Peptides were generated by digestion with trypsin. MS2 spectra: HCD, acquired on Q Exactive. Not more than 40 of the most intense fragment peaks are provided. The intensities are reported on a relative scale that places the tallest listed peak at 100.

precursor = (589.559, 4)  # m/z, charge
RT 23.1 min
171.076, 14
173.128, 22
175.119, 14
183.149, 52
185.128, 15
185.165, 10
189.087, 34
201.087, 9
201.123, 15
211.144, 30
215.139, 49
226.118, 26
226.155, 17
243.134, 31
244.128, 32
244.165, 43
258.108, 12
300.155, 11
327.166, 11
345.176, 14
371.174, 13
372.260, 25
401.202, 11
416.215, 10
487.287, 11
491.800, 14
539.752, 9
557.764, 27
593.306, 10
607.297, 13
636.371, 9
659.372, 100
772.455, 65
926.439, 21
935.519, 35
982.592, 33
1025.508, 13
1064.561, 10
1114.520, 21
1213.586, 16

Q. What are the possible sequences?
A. TSSLQSHMLEVC(cam)PLIATDKPK, 99%

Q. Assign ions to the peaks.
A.
- y_2, 244.165
- y_3, 372.260
- y_4, 487.287
- y_6, 659.372
- y_7, 772.455
- y_9, 982.592
- y_9++, 491.800
- b_2, 189.087
- b_10, 1114.520
- b_10++, 557.764
- b_11, 1213.586
- b_11++, 607.297
- y_2-H2O, 226.155
- b_2-H2O, 171.076
- b_3-H2O, 258.108
- int. SL-CO, 173.128
- int. PL-CO, 183.149
- int. IA, 185.128
- int. SL, 201.123
- int. PL, 211.144
- int. LE-CO, 215.139
- int. LE, 243.134
- int. DK, 244.128
- int. TDK-H2O, 327.166
- int. TDK, 345.176
- int. C(cam)PL, 371.174
- int. IATD, 401.202
- int. SSLQ, 416.215

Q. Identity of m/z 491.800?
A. m/z 491.800 is labelled y_9++, which refers to the last 9 residues (PLIATDKPK), charge 2+.

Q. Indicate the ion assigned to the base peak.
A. The m/z 659.372 peak is y_6, meaning the last 6 residues (ATDKPK), charge 1+.